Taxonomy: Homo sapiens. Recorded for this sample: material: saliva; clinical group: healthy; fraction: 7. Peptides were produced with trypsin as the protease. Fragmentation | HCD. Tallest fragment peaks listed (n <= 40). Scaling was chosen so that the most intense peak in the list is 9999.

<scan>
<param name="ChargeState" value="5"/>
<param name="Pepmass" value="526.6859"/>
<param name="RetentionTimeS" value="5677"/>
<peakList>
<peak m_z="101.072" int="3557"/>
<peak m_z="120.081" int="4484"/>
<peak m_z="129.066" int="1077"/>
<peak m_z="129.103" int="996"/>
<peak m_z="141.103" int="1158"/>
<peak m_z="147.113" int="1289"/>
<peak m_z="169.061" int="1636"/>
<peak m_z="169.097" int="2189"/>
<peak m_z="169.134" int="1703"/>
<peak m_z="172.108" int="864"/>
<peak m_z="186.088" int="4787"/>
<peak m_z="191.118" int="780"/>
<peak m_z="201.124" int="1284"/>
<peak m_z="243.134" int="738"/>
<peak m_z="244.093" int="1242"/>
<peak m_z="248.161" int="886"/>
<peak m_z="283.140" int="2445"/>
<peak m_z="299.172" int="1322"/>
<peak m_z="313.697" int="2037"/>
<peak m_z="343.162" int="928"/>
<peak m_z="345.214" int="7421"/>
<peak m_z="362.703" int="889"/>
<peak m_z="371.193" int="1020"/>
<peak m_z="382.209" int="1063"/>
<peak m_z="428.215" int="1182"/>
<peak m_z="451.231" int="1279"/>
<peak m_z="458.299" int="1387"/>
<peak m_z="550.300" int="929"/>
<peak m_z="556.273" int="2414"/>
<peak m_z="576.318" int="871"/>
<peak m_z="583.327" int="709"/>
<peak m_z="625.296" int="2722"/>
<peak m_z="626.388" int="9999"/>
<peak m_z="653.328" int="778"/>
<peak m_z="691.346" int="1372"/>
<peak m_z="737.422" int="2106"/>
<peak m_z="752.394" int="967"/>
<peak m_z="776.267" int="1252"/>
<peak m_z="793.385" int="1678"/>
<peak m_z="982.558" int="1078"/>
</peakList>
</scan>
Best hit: GQLEQPVFAPAPGQVQDIQPALPTK (confidence 99%)
PTMs: none; Elemental formula: C119H189N31O36; Mass error: +0.7 ppm; Protein match: Involucrin (IVL, P07476); Species: Homo sapiens; Observed mass: 2628.393 Da
Annotated peaks: y6 = 626.388; y3 = 345.214; b2 = 186.088; immonium F = 120.081; immonium Q = 101.072; PGQVQD internal = 625.296; PGQ internal = 283.140; b5 = 556.273; AP internal = 169.097; y7-17 = 737.422; y6^2+ = 313.697; b2-17 = 169.061; y4 = 458.299; b3 = 299.172; y1 = 147.113; PAPGQ internal = 451.231; QD internal = 244.093; b4 = 428.215; AP-28 internal = 141.103; y9 = 982.558; PGQV internal = 382.209; QLE internal = 371.193; y1-18 = 129.103; b7 = 752.394; PAPGQV internal = 550.300; VQD internal = 343.162; y2 = 248.161; b6 = 653.328; LE internal = 243.134; PVFAPA internal = 583.327